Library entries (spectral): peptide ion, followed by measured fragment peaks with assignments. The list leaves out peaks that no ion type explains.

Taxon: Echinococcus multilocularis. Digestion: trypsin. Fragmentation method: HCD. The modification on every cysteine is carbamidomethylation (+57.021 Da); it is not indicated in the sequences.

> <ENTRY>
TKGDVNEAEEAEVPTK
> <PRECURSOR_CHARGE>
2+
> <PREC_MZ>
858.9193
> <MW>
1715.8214
# m/e;height;annotation
1487.675;126;y14+
1372.625;151;b13+
1273.549;127;b12+
1216.569;105;y11+
1102.521;40;y10+
1073.470;45;b10+
973.487;97;y9+
944.426;41;b9+
902.439;51;y8+
808.390;43;y15++
773.405;55;y7+
644.364;55;y6+
501.264;47;b5+
444.282;228;y4+
402.201;92;b4+
345.213;1000;y3+
330.127;39;EAE internal
327.204;83;y3-H2O+
248.160;179;y2+
230.150;205;b2+
212.140;73;b2-H2O+
201.087;39;EA internal
199.108;130;PT internal
171.113;68;PT-CO internal
147.113;270;y1+
130.086;122;y1-NH3+
129.102;869;y1-H2O+
How sure: 0.99